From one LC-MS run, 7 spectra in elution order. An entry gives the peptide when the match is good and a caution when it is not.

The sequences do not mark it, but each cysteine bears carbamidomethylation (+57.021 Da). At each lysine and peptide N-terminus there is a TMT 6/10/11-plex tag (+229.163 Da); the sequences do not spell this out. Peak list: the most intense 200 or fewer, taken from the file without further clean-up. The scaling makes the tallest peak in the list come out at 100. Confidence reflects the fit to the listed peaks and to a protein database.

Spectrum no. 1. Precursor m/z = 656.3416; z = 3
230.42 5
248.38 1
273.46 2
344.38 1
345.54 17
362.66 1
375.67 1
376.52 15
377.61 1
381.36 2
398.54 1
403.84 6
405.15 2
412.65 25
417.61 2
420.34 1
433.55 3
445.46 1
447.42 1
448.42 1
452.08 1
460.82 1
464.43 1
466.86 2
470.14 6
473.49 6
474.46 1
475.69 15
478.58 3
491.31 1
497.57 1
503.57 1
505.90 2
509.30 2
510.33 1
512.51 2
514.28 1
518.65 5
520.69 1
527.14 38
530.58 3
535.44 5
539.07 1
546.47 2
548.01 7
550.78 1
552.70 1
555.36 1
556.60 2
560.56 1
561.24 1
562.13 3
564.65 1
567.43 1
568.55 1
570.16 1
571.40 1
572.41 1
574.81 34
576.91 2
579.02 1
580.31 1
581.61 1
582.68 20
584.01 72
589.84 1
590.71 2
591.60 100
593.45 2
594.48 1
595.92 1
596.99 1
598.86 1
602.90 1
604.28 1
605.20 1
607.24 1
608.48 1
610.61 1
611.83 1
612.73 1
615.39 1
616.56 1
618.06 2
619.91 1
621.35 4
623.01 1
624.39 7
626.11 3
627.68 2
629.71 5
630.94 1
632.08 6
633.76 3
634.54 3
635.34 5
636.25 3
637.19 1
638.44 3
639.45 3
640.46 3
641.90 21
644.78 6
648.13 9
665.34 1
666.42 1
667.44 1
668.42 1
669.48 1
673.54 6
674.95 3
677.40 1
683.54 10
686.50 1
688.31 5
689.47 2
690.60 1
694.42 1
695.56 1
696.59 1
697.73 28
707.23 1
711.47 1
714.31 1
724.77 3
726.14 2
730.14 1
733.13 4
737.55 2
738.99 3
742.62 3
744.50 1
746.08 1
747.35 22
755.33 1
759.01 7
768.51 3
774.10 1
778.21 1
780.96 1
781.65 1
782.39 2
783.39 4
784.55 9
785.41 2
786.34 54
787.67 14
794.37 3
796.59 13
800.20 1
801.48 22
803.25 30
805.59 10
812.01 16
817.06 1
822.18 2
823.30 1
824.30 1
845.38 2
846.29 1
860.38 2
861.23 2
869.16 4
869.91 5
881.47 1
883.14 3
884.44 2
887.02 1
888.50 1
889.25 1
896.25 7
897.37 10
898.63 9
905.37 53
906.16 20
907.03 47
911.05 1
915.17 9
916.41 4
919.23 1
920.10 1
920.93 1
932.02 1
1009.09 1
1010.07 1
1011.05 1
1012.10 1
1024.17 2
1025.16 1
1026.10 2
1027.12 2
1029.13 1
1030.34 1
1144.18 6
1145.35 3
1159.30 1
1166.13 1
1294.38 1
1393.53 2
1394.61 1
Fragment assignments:
376.52  y1 +K
475.69  y2 +V
574.81  y3 +V
470.14  y6++ +D[Cation:Na]QV
527.14  y7++ +N
591.60  y8++ +E
812.01  y12++
345.54  b1 +D
473.49  b2 +Q
786.34  b5 +TPD
584.01  b8++ +END[Cation:Na]
648.13  b9++ +Q
796.59  b12++ +VVV
582.68  y8-H2O++
803.25  y12-H2O++
898.63  b6-NH3
787.67  b12-H2O++
546.47  a3
697.73  y10++ or b10++
377.61  y1 M+1
474.46  b2 M+1
Match: DQTPDENDQVVVK and a sodium ion in place of a proton (+21.982 Da), position not fixed by the fragments, probability 90%
Protein: Insulin-like growth factor 2 mRNA-binding protein 3 (IGF2BP3, O00425)

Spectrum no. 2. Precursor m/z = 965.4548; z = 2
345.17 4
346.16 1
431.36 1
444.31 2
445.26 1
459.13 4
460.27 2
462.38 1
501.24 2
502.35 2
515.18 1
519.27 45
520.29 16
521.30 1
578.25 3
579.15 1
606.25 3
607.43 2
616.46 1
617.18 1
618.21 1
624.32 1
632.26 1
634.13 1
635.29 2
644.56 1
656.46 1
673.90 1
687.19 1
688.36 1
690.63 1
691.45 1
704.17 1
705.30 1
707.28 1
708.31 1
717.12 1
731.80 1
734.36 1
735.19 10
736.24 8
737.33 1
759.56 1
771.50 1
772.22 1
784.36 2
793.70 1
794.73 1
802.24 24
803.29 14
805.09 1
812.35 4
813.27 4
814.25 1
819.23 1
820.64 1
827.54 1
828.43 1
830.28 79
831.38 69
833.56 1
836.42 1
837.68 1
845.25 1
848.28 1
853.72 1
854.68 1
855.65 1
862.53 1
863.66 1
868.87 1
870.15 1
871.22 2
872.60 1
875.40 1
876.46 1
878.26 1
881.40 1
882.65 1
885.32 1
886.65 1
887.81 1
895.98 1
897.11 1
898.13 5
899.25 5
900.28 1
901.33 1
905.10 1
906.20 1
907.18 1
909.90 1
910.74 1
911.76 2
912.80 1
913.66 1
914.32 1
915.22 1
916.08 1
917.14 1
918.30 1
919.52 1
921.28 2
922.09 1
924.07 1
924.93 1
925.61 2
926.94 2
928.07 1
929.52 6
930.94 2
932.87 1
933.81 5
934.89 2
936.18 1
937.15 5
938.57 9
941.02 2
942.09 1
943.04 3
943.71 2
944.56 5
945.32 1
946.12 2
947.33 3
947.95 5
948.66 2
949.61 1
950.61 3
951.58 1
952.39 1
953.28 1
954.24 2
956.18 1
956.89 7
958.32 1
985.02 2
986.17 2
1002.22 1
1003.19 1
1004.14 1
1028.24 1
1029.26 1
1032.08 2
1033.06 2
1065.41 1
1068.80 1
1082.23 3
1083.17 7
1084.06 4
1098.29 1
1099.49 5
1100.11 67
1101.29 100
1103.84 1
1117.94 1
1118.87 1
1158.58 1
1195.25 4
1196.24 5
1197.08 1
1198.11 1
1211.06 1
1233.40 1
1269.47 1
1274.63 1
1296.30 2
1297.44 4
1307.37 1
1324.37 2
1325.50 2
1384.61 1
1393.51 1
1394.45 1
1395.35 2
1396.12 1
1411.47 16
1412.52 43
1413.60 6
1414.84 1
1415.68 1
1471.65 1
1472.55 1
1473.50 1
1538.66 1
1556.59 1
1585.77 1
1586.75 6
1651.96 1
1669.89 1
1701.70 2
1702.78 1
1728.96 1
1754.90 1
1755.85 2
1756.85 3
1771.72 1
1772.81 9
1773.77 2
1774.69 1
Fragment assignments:
519.27  y5
830.28  y8 +PVD
1195.25  y11 +YSD
345.17  b1 +D
459.13  b2 +N
606.25  b3 +F
735.19  b4 +E
898.13  b5 +Y
1100.11  b7 +SD
1411.47  b10 +PVD
501.24  y5-H2O
812.35  y8-H2O
1082.23  b7-H2O
1083.17  b7-NH3
578.25  a3
520.29  y5 M+1
1084.06  b7-NH3 M+1
Match: DNFEYSDPVDGSISR, probability 99%
Elemental formula: C80[13C]4H125N20[15N]O31; Theoretical neutral mass: 1928.8955 Da; Intensity explained: 35%; Cleavages seen: 7 of 14; Protein: Phosphoglucomutase-1 (PGM1, P36871)

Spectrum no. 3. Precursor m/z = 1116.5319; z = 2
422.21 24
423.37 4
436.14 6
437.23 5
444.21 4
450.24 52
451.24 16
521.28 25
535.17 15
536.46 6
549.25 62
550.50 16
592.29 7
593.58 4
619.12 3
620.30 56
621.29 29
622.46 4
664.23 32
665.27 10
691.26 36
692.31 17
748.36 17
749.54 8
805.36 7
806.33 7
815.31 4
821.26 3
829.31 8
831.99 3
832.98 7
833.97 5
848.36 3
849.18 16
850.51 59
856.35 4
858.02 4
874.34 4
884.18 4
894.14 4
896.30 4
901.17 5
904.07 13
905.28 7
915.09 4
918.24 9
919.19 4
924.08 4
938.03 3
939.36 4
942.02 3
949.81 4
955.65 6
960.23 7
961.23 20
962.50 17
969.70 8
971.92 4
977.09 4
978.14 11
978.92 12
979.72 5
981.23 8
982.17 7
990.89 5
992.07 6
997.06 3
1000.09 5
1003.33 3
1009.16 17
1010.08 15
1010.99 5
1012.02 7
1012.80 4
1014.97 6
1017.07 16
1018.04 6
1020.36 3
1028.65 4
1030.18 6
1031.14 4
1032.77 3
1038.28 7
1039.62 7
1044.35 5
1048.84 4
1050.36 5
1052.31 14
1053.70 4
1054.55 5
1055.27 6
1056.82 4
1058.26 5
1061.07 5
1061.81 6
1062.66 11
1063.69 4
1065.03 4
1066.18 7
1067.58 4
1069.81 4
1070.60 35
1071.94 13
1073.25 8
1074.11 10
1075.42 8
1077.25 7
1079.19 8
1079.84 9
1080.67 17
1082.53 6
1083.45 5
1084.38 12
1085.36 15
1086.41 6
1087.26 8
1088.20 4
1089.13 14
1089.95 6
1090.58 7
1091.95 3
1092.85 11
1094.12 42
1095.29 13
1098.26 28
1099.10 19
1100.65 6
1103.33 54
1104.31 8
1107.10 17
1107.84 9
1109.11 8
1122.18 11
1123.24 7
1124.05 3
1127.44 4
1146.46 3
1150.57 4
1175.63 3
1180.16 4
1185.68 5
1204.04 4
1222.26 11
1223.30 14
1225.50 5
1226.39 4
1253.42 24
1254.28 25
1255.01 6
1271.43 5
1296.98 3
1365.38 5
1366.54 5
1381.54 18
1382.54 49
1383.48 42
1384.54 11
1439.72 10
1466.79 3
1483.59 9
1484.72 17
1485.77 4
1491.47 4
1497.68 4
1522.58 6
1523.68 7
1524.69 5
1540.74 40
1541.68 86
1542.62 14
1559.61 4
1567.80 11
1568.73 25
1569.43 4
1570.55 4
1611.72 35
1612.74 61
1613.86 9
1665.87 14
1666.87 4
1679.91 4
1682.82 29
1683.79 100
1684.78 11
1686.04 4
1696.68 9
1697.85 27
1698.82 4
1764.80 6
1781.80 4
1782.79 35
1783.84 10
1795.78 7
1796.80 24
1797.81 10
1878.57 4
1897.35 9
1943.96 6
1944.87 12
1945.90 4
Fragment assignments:
436.14  y3 +TCR
535.17  y4 +V
664.23  y5 +E
850.51  y7 +GE
978.14  y8 +Q
1382.54  y11 +CLM
1483.59  y12 +T
1540.74  y13 +G
1611.72  y14 +A
1682.82  y15 +A
1781.80  y16 +V
1944.87  y17 +Y
450.24  b2 +GY
549.25  b3 +V
620.30  b4 +A
691.26  b5 +A
748.36  b6 +G
849.18  b7 +T
1253.42  b10 +CLM
1381.54  b11 +Q
1567.80  b13 +GE
1696.68  b14 +E
1795.78  b15 +V
1522.58  y13-H2O
422.21  a2
521.28  a3
592.29  a4
1107.10  precursor-H2O++
451.24  b2 M+1
621.29  b4 M+1
665.27  y5 M+1
692.31  b5 M+1
749.54  b6 M+1
1383.48  y11 M+1
1945.90  y17 M+1
Match: GYVAAGTCLMQGEEVTCR via the M+1 peak, probability 95%; GYVAAGTCLMQ[Deamidated]GEEVTCR, probability 5%
The extra dalton could be deamidation or an isotope peak.
Elemental formula: C89[13C]4H152N25[15N]O31S3; Theoretical neutral mass: 2230.0383 Da; Intensity explained: 34%; Cleavages seen: 12 of 17; Protein: Cleavage and polyadenylation specificity factor subunit 1 (CPSF1, Q10570)

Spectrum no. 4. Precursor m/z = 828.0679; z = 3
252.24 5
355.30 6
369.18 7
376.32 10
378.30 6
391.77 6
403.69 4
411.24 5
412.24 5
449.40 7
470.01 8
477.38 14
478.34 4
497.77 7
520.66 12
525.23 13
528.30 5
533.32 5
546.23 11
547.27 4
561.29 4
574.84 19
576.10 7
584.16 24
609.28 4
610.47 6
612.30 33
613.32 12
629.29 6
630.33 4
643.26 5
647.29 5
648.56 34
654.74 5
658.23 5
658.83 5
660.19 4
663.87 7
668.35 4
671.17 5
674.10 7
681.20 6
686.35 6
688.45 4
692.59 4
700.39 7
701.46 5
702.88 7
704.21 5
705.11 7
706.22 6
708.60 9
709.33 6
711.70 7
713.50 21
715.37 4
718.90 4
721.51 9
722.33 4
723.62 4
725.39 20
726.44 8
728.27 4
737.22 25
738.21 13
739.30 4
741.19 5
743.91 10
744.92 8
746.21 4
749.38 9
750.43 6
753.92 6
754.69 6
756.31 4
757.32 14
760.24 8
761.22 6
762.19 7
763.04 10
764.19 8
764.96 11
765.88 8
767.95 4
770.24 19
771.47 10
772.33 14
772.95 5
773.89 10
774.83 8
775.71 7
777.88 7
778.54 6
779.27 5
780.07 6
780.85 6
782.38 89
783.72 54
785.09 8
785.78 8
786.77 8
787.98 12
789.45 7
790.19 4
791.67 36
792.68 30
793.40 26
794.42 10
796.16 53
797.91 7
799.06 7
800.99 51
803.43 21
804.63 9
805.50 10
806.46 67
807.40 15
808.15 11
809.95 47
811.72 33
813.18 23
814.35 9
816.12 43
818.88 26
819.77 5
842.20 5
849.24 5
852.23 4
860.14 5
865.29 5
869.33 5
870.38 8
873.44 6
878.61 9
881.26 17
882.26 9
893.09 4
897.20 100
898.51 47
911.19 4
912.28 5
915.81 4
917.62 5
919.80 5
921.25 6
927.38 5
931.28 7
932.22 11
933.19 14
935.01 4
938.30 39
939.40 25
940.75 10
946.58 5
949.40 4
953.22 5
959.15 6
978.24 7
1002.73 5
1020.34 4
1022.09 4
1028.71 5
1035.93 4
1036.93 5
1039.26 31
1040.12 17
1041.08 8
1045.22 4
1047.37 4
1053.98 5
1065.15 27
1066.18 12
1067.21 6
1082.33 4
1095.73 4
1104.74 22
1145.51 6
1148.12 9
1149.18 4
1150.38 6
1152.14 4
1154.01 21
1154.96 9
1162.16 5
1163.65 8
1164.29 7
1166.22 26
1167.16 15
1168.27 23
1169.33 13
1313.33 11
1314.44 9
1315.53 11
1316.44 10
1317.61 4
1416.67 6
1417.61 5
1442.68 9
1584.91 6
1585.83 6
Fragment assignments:
525.23  y4
612.30  y5 +S
725.39  y6 +L
782.38  y7 +G
881.26  y8 +V
938.30  y9 +G
1039.26  y10 +T
1168.27  y11 +E
1315.53  y12 +F
1416.67  y13 +T
708.60  y13++
737.22  b4
897.20  b5 +C
1065.15  b7 +PA
1166.22  b8 +T
1313.33  b9 +F
721.51  b10++ +E
772.33  b11++ +T
800.99  b12++ +G
878.61  b14++ +VG
1104.74  b18++
1154.01  b19++ +V
791.67  b12-H2O++
546.23  a3
613.32  y5 M+1
726.44  y6 M+1
738.21  b4 M+1
882.26  y8 M+1
939.40  y9 M+1
1040.12  y10 M+1
1066.18  b7 M+1
1167.16  b8 M+1
1169.33  y11 M+1
1314.44  b9 M+1
1316.44  y12 M+1
1417.61  y13 M+1
Match: SCPYCPATFETGVGLSNHVR via the M+1 peak, probability 99%
Elemental formula: C104[13C]4H166N29[15N]O33S2; Theoretical neutral mass: 2480.1780 Da; Intensity explained: 35%; Cleavages seen: 14 of 19; Protein: Zinc finger protein 644 (ZNF644, Q9H582)

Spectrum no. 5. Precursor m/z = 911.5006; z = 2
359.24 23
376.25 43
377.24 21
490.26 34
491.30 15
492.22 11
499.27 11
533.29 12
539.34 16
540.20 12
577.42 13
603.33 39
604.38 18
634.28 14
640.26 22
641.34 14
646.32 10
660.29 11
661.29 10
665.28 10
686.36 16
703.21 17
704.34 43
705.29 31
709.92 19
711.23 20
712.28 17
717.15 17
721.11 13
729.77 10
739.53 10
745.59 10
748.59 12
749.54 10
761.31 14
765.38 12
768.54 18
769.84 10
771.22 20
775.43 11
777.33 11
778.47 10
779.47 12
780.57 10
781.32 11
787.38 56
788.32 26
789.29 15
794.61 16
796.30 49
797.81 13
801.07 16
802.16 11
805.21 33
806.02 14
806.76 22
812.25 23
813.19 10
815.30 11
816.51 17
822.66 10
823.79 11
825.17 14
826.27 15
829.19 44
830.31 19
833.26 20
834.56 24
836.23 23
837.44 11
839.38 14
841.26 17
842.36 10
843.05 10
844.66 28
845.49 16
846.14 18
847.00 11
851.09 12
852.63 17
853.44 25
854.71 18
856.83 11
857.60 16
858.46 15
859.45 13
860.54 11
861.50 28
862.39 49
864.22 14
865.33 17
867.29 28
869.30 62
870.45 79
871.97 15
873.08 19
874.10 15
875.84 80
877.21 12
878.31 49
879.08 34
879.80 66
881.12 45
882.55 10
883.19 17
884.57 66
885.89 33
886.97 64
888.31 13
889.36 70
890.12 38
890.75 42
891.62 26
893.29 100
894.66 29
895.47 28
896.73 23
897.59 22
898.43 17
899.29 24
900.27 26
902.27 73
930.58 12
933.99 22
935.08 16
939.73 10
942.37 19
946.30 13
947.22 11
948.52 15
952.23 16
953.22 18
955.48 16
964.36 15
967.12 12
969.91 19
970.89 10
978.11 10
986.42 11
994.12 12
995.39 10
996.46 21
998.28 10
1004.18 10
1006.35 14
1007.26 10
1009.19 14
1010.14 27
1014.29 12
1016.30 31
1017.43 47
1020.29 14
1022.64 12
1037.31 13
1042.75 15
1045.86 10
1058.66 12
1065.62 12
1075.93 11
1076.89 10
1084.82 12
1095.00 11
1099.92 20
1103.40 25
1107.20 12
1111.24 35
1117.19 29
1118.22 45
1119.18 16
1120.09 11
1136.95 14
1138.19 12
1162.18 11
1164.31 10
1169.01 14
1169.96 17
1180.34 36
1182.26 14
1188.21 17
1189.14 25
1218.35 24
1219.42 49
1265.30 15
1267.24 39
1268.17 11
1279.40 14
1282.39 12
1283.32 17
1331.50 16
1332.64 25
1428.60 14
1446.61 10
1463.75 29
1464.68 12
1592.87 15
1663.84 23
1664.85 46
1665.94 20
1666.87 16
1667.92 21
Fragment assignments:
376.25  y1 +K
539.34  y2 +Y
640.26  y3 +T
869.30  y6 +GTA
1016.30  y7 +F
359.24  b1 +E
490.26  b2 +M
603.33  b3 +L
704.34  b4 +T
805.21  b5 +T
686.36  b4-H2O
787.38  b5-H2O
902.27  precursor-H2O++
491.30  b2 M+1
604.38  b3 M+1
788.32  b5-H2O M+1
806.02  b5 M+1
Match: EMLTTFGTATYK via the M+1 peak, probability 99%
Elemental formula: C77[13C]8H135N15[15N]2O24S; Theoretical neutral mass: 1819.9796 Da; Intensity explained: 13%; Cleavages seen: 9 of 11; Protein: E3 ubiquitin-protein ligase UBR2 (UBR2, Q8IWV8)

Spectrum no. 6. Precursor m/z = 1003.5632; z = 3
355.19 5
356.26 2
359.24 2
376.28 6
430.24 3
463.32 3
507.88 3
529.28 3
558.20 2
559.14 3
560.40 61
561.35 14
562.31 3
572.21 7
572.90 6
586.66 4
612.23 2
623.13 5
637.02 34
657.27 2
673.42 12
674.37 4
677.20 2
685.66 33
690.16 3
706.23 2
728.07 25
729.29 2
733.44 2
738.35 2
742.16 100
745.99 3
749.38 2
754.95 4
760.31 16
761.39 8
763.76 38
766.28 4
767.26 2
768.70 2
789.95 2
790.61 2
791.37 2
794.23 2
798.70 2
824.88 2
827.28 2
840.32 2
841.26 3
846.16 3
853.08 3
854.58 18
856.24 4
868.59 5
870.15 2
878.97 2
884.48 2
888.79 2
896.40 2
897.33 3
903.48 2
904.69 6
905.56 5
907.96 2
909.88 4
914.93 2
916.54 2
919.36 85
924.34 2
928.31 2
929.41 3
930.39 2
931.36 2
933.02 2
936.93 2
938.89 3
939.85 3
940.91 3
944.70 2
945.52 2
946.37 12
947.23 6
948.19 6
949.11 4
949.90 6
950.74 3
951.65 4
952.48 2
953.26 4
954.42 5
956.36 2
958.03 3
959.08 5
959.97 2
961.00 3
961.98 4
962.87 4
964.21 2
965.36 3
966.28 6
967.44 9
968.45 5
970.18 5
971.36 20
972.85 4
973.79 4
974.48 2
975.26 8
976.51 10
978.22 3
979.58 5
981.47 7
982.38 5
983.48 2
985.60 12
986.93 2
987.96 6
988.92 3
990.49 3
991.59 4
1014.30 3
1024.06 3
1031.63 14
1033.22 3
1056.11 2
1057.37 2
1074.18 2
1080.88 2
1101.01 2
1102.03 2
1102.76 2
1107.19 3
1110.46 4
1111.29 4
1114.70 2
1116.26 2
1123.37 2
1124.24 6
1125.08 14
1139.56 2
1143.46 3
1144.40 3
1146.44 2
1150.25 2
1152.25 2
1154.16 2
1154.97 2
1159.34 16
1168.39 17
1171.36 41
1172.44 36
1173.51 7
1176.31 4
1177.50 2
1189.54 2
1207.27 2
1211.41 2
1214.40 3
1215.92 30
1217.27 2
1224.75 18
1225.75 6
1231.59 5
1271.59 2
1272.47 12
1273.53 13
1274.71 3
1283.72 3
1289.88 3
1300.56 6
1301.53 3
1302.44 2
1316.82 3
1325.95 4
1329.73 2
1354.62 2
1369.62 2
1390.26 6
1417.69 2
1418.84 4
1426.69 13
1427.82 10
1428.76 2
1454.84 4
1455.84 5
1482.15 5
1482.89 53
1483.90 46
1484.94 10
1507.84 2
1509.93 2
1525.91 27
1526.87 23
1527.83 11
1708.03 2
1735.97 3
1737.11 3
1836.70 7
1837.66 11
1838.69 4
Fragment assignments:
376.28  y1 +K
463.32  y2 +S
560.40  y3 +P
673.42  y4 +L
760.31  y5 +S
946.37  y6 +W
1171.36  y8 +PQ
1525.91  y11 +PQE
763.76  y11++
1735.97  y13 +PI
430.24  b2 +EA
529.28  b3 +V
637.02  b7++
685.66  b8++ +P
1482.89  b9 +I
742.16  b9++
1708.03  b11 +PQ
854.58  b11++
919.36  b12++ +E
967.44  b13++ +P
1031.63  b14++ +Q
1125.08  b15++ +W
1168.39  b16++ +S
1224.75  b17++ +L
1273.53  b18++ +P
1159.34  b16-H2O++
1215.92  b17-H2O++
561.35  y3 M+1
674.37  y4 M+1
761.39  y5 M+1
947.23  y6 M+1
1172.44  y8 M+1
1483.90  b9 M+1
1526.87  y11 M+1
1737.11  y13 M+1
Match: EAVQKEEPIPQEPQWSLPSK via the M+1 peak, probability 98%
Elemental formula: C128[13C]12H222N29[15N]3O40; Theoretical neutral mass: 3006.6635 Da; Intensity explained: 57%; Cleavages seen: 14 of 19; Protein: MAP7 domain-containing protein 1 (MAP7D1, Q3KQU3)

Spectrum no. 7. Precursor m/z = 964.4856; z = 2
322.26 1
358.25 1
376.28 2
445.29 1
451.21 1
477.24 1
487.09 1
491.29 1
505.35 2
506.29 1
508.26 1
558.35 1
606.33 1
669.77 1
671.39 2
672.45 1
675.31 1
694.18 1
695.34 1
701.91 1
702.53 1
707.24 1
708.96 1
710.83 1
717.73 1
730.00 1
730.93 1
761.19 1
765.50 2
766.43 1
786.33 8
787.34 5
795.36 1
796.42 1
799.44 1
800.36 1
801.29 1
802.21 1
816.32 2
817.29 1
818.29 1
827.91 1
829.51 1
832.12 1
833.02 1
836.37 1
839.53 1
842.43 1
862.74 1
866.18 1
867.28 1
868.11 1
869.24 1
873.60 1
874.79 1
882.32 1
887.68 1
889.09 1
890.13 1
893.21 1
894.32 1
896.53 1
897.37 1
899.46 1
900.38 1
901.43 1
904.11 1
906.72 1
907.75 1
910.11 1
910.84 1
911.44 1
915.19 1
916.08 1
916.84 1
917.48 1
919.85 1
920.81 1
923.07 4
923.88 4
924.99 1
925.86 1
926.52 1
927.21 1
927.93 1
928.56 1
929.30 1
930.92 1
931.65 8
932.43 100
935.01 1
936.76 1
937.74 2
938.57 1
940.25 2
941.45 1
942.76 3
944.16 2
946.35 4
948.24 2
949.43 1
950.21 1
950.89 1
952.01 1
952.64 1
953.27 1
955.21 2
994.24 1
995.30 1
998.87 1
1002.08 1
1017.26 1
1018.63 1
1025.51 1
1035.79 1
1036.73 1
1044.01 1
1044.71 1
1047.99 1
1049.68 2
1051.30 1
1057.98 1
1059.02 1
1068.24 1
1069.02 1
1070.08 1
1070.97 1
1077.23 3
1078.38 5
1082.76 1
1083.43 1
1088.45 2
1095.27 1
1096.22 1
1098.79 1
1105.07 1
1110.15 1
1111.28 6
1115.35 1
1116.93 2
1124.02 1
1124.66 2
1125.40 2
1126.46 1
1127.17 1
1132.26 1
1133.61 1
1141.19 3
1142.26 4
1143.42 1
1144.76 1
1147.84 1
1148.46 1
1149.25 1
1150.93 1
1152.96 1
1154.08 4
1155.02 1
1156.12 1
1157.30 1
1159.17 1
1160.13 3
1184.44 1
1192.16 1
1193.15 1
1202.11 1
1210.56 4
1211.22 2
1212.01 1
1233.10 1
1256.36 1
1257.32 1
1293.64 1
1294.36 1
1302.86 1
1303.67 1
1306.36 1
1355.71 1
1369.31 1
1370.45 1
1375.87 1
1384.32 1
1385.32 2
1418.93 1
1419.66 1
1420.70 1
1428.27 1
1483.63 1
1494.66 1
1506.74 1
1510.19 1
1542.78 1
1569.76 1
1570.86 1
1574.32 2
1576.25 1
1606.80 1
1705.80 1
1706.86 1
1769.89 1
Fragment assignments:
923.07  y7
1141.19  y9 +M[Oxidation]A
786.33  b5
787.34  b5 M+1
Match: QSLLDM[Oxidation]AQTWGEFR via the M+1 peak, probability 55%

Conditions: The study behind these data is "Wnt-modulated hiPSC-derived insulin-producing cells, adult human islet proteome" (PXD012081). Species: Homo sapiens. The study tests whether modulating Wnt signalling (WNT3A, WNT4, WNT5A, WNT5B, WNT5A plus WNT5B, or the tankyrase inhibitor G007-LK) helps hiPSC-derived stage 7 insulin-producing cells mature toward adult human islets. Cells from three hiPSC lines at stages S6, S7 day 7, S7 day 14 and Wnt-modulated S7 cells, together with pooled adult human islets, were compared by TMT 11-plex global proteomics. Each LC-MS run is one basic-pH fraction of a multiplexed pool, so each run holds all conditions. The sample: run type: fraction series; material: hiPSC-derived pancreatic endocrine cells and adult pancreatic islets (mixed in TMT pool); extract: basic pH reversed-phase peptide fraction. Digestion was done with trypsin. These are CID spectra acquired on Orbitrap Fusion. Fragment masses are of low resolution, good to about 0.5 m/z.